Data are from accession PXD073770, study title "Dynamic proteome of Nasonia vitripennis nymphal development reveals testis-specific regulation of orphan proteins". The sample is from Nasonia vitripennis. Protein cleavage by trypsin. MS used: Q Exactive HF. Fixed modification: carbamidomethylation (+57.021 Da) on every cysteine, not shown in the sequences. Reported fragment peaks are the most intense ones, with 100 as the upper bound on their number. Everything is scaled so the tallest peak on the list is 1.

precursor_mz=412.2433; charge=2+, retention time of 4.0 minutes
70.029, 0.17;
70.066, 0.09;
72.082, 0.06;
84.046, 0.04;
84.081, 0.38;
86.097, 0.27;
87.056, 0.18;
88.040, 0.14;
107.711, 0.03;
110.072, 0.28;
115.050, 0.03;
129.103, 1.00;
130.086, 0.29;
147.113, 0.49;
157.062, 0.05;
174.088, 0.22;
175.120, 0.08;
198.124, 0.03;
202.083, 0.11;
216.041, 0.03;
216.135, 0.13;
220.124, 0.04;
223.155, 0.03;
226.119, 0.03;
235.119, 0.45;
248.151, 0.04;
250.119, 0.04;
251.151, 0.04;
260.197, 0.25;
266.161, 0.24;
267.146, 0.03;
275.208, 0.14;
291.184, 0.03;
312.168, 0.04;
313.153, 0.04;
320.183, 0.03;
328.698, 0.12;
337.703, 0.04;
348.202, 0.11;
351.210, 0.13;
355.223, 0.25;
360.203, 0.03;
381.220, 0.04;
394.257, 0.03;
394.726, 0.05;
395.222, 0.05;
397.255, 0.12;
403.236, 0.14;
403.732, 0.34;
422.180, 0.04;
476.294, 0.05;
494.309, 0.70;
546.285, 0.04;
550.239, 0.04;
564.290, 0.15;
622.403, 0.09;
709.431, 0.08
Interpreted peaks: 70.066 is immonium P, 84.081 is immonium K-NH3, 86.097 is immonium L/I, 87.056 is a1, 110.072 is immonium H, 129.103 is y1-H2O, 130.086 is y1-NH3, 147.113 is y1, 174.088 is a2, 198.124 is int(SK-H2O), 202.083 is b2, 216.135 is int(SK), 223.155 is int(HI-CO), 235.119 is int(PH), 251.151 is int(HI), 260.197 is y2, 312.168 is b3-H2O, 313.153 is b3-NH3, 348.202 is int(PHI), 355.223 is y6++, 397.255 is y3, 403.236 is prec-H2O++, 403.732 is prec-NH3++, 494.309 is y4, 546.285 is b5-H2O, 564.290 is b5, 622.403 is y5, 709.431 is y6
Peptide: NSKPHIK, 0.99
Mods: none
Monoisotopic mass: 822.4712 Da
Precursor error: +1.0 ppm
Protein: Delta-aminolevulinic acid dehydratase (100120866, A0A7M7G5S9)
Residues: 430-436
Measured neutral mass: 822.472 Da